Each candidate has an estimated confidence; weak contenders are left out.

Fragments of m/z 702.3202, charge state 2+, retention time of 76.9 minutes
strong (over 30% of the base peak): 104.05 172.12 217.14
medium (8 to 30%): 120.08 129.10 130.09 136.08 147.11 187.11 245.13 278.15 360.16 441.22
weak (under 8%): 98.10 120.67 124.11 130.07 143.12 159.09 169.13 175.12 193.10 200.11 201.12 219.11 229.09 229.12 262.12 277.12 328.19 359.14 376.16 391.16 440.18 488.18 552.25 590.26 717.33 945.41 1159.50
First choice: MLDVNNFEYMK
Match confidence: 99%
Matched intensity: 74% | Bonds covered: 7 of 10 | Protein: DNA-directed RNA polymerase subunit beta' (rpoC, A0A0B6AHY8) | Residues: 1-11 | Taxon: Priestia megaterium | Order not shown by the fragments: M1-L2, F7-E8
Peak labels:
m/z 147.11: y(1)
m/z 278.15: y(2)
m/z 441.22: y(3)
m/z 717.33: y(5)
m/z 945.41: y(7)
m/z 1159.50: y(9)
m/z 245.13: b(2)
m/z 360.16: b(3)
m/z 129.10: y(1)-H2O
m/z 130.09: y(1)-NH3
m/z 552.25: y(4)-H2O
m/z 217.14: a(2)
m/z 201.12: LD-CO internal
m/z 229.09: NN internal
m/z 229.12: LD internal
m/z 262.12: NF internal
m/z 277.12: FE internal
m/z 328.19: LDV internal
m/z 376.16: NNF internal
m/z 391.16: NFE internal
m/z 440.18: FEY internal
m/z 104.05: imm(M)
m/z 120.08: imm(F)
m/z 136.08: imm(Y)

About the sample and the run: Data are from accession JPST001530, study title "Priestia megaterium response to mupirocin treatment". This sample is of Priestia megaterium NBRC 15308 = ATCC 14581 origin. The study examines the expression of two isoleucyl-tRNA synthetase genes (ileS1, constitutive; ileS2, stress-induced and conferring mupirocin resistance) in Priestia megaterium. Cells were grown under control conditions and with mupirocin, and their proteomes were analysed. Sample details: strain: NBRC 15308 (ATCC 14581). Digestion of the proteins employed trypsin. The measurements were made on Q Exactive.